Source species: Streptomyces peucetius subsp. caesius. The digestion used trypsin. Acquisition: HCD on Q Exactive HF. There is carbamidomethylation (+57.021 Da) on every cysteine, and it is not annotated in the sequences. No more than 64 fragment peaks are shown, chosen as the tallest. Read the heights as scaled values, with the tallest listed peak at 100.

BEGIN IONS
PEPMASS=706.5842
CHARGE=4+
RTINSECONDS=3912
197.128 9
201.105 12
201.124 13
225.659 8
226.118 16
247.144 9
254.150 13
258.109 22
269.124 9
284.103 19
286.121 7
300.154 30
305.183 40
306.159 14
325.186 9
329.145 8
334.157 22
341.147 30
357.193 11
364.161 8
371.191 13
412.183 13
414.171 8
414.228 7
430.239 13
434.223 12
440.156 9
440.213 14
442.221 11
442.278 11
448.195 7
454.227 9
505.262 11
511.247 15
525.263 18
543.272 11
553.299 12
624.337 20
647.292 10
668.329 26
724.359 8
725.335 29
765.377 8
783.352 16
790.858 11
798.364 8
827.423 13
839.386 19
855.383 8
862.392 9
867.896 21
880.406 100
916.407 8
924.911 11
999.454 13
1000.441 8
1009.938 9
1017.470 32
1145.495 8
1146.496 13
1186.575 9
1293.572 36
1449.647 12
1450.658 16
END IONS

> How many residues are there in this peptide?
The peptide is 26 residues long.

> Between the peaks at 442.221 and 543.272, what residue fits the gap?
Delta = 101.051; match: threonine (T) (residue mass 101.048).

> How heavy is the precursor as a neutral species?
First m/z − 1.00728, then × 4: 2822.308 Da.

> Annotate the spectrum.
305.183: y3
434.223: y4
505.262: y5
668.329: y6
783.352: y7
880.406: y8
1017.470: y9
1146.496: y10
1293.572: y11
647.292: y11++
1449.647: y13
725.335: y13++
790.858: y14++
839.386: y15++
867.896: y16++
924.911: y17++
300.154: b3
371.191: b4
442.221: b5
543.272: b6
862.392: y8-H2O
999.454: y9-H2O
1000.441: y9-NH3
916.407: y17-NH3++
525.263: b6-H2O
624.337: b7-H2O
201.124: int(TV)
247.144: int(VF)
258.109: int(ADA)
269.124: int(NGP)
286.121: int(GPM)
306.159: int(FW-CO)
329.145: int(ADAA)
334.157: int(FW)
364.161: int(EHP)
448.195: int(FWN)
1450.658: y13 isotope

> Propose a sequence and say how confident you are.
{"LADAATVFWNGPMGVFEHPDYAEGTK": "very high, 99%"}

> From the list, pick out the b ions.
b3, b4, b5 and b6.